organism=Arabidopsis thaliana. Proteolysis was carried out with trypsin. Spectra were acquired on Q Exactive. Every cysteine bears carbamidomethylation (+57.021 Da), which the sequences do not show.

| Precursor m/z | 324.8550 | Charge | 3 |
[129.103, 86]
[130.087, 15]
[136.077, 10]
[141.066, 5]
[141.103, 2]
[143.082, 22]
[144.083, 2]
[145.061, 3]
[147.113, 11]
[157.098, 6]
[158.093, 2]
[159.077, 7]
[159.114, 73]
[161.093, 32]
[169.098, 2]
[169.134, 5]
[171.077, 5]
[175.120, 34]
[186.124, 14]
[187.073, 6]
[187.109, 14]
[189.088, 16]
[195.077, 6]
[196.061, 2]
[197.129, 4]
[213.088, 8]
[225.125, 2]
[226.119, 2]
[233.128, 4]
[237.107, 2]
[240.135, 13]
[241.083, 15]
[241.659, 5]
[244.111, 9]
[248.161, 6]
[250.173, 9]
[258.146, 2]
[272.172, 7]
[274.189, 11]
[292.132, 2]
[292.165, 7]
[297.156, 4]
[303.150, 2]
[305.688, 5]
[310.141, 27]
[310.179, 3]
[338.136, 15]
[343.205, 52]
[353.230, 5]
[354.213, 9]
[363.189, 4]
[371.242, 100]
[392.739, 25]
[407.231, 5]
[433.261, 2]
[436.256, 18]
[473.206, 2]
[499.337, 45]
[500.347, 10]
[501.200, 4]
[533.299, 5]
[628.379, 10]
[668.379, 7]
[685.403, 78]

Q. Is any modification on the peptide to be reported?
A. No, nothing to report.

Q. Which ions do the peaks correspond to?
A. y1 at 175.120; y2 at 274.189; y3 at 371.242; y3^2 at 186.124; y4 at 499.337; y4^2 at 250.173; y5 at 628.379; y6 at 685.403; y6^2 at 343.205; y7^2 at 392.739; y8^2 at 436.256; b2 at 189.088; y1-NH3 at 158.093; y3-H2O at 353.230; y3-NH3 at 354.213; y4-NH3^2 at 241.659; y5-H2O^2 at 305.688; y6-NH3 at 668.379; b2-H2O at 171.077; a2 at 161.093; internal VG-CO at 129.103; internal VG at 157.098; internal GE-CO at 159.077; internal SV-CO at 159.114; internal SV-H2O at 169.098; internal PV-CO at 169.134; internal GE at 187.073; internal SV at 187.109; internal PV at 197.129; internal EK-H2O at 240.135; internal EK at 258.146

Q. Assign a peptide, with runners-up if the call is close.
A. TSVGEKPVR (0.99)